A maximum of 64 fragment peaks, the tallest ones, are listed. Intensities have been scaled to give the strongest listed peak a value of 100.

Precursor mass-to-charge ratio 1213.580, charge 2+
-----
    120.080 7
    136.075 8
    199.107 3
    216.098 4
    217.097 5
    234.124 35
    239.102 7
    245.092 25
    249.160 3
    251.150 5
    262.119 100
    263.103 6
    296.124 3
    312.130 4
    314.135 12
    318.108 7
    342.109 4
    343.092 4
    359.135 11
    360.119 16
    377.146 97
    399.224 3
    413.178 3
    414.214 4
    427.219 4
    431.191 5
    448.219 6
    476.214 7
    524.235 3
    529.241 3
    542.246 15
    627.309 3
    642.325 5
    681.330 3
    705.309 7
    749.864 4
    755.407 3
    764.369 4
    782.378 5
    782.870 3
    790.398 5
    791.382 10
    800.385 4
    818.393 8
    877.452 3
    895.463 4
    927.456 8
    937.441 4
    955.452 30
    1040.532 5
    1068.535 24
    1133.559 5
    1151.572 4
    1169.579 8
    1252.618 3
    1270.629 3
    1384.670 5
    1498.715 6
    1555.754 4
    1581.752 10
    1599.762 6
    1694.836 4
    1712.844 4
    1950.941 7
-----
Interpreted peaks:
y2+ 239.102
y10+ 1133.559
y16++ 927.456
y17+ 1950.941
b2+ 262.119
b3+ 377.146
b4+ 476.214
b2-NH3+ 245.092
b3-H2O+ 359.135
b3-NH3+ 360.119
a2+ 234.124
a4+ 448.219
int PT 199.107
int TN 216.098
int LH 251.150
int FD 263.103
int PTD-H2O 296.124
int PTD 314.135
int YLH 414.214
int PTDL 427.219
int TTNN 431.191
int DYLH 529.241
int PTDLD 542.246
int PTDLDY 705.309
imm F 120.080
imm Y 136.075
Proposed sequence: NFDVPTDLDYLHITTNNTIYG
Confidence in the match: strong, 90%
Molecular formula: C109H160N26O37
Monoisotopic mass: 2425.1438 Da
Bond coverage: 6 of 20
Precursor neutral mass: 2425.145 Da
Stretches of unproven order: N1-F2, T6-L11, H12-I19, Y20-G21

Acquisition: Taxon: Prevotella intermedia ATCC 25611 = DSM 20706. The sample: strain: ATCC 25611; medium: brain-heart infusion and tryptic soy broth with hemin, vitamin K and cysteine; time: 24 h growth. Protease: trypsin. Acquired on Orbitrap Fusion Lumos.